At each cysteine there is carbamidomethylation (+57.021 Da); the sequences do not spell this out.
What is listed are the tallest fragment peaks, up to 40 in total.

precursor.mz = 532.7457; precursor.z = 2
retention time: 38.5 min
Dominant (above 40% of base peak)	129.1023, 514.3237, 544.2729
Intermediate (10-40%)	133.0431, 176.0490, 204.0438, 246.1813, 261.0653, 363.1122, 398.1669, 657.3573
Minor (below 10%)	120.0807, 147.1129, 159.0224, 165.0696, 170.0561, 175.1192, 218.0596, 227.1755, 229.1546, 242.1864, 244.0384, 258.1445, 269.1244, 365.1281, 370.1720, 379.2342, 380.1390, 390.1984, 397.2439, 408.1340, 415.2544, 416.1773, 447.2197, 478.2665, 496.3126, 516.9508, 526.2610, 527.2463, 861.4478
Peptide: (carb)-CGFLPGNEK 0.99
PTMs: carbamylation on the N-terminus | Formula: C45H69N13O15S | Theoretical neutral mass: 1063.4757 Da | Matched intensity: 60% | Bond coverage: 7 of 8 | From protein: Proteasome activator complex subunit 2 (PSME2, Q9UL46) | Position in protein: 91-99 | Organism: Homo sapiens | Precursor neutral mass: 1063.477 Da | Order not fixed by the main ion series: N7-E8
Ion assignments: 147.1129 (y(1) +K), 390.1984 (y(3) +NE), 447.2197 (y(4) +G), 544.2729 (y(5) +P), 657.3573 (y(6) +L), 861.4478 (y(8) +GF), 204.0438 (b(1) +(carb)-C), 261.0653 (b(2) +G), 408.1340 (b(3) +F), 129.1023 (y(1)-H2O), 258.1445 (y(2)-H2O), 526.2610 (y(5)-H2O), 527.2463 (y(5)-NH3), 176.0490 (a(1)), 380.1390 (a(3)), 269.1244 (internal-PGN), 398.1669 (internal-PGNE), 120.0807 (imm F), 133.0431 (imm C(cam))

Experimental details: This sample is of Homo sapiens origin. Recorded for this sample: clinical group: histologically normal; time: adult; material: monocytes; extract: basic reversed-phase peptide fractionation; method: basic reversed-phase fractionation, LTQ Orbitrap Elite; fraction: 16. The digestion used trypsin. The spectra were recorded with HCD fragmentation.